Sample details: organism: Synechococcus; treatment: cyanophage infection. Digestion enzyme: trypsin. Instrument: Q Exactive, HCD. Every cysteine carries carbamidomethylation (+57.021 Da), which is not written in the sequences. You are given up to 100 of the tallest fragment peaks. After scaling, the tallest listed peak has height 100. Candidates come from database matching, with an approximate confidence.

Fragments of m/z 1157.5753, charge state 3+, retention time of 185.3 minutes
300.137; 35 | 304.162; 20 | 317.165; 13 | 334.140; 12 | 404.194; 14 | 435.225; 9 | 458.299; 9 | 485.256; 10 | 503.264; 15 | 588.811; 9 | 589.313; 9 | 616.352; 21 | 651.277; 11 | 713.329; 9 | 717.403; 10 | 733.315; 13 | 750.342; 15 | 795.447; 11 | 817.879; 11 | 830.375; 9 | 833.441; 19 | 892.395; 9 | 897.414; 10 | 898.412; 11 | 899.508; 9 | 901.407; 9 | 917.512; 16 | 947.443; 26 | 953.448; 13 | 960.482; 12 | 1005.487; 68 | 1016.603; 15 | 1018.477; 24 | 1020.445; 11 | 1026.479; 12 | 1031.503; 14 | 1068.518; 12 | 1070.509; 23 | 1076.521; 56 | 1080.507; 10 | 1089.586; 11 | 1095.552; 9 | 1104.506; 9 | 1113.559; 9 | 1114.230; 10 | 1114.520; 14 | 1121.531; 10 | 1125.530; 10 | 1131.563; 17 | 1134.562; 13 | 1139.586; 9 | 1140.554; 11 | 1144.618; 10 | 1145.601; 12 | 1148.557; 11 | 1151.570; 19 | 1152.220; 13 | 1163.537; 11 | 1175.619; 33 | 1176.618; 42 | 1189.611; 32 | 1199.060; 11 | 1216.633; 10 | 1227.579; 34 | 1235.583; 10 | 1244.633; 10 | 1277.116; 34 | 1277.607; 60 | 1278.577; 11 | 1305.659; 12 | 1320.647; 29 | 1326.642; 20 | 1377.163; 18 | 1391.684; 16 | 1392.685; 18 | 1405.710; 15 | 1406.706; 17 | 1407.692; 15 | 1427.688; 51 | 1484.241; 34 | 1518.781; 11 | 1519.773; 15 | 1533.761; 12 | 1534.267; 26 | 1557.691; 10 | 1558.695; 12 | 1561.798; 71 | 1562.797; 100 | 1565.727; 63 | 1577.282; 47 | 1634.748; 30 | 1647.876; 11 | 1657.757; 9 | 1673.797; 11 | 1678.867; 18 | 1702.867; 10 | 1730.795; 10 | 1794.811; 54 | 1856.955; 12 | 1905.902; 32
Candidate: [+42.0106]-M[+15.9949]KSVITTVVGAADSASRFPSASDMESVQGSIQR
Conf.: high
Other candidates: none
Calculated monoisotopic mass: 3469.6817 Da | Mass error: +6.4 ppm | Bonds covered: 12 of 32 | Order not fixed by the main ion series: M1-K2, A12-D13, S14-D23, M24-R33
Fragment matches: 1277.607 -> y25++ 13C, 1427.688 -> y28++, 1577.282 -> y31++, 300.137 -> b2-H2O, 1484.241 -> y29++, 1227.579 -> y24++, 1277.116 -> y25++, 1534.267 -> y30++ 13C, 1018.477 -> y19-NH3++, 1070.509 -> y20++, 1326.642 -> y26++, 1151.570 -> p-H2O+++, 1377.163 -> y27++, 1134.562 -> y10, 1533.761 -> y30++, 1163.537 -> y22++, 1199.060 -> y23++